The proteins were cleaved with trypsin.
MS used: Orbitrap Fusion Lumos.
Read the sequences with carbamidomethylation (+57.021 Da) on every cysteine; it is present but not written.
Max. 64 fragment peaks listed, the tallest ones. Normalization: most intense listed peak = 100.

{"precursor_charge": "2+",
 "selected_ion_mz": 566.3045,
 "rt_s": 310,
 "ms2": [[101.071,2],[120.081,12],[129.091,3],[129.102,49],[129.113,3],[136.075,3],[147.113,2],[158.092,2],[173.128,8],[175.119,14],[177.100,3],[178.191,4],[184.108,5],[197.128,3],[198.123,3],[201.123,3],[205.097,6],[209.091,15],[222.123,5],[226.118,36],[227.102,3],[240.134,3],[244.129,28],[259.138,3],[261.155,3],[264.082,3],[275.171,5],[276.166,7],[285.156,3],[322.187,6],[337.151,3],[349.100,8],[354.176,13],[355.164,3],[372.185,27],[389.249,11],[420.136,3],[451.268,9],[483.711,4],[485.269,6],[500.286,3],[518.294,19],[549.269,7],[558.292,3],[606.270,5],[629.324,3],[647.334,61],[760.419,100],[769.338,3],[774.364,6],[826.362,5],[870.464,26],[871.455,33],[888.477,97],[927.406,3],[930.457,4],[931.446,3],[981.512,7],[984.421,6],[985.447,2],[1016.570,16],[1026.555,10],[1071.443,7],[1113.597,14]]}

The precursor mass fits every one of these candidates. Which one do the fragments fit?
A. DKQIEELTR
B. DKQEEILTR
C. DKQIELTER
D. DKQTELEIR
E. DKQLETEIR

The peptide is DKQIEELTR (A). Counting the matched b and y ions gives 11 for A, 8 for B, 9 for C, 6 for D and 9 for E.

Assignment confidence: very strong, 99%
Annotated peaks:
- 101.071: imm(Q)
- 129.113: imm(R)
- 158.092: y(1)-NH3
- 175.119: y(1)
- 226.118: b(2)-H2O
- 227.102: b(2)-NH3
- 244.129: b(2)
- 259.138: y(2)-NH3
- 276.166: y(2)
- 354.176: b(3)-H2O
- 355.164: b(3)-NH3
- 372.185: b(3)
- 389.249: y(3)
- 485.269: b(4)
- 500.286: y(4)-H2O
- 518.294: y(4)
- 629.324: y(5)-H2O
- 647.334: y(5)
- 760.419: y(6)
- 870.464: y(7)-H2O
- 871.455: y(7)-NH3
- 888.477: y(7)
- 1016.570: y(8)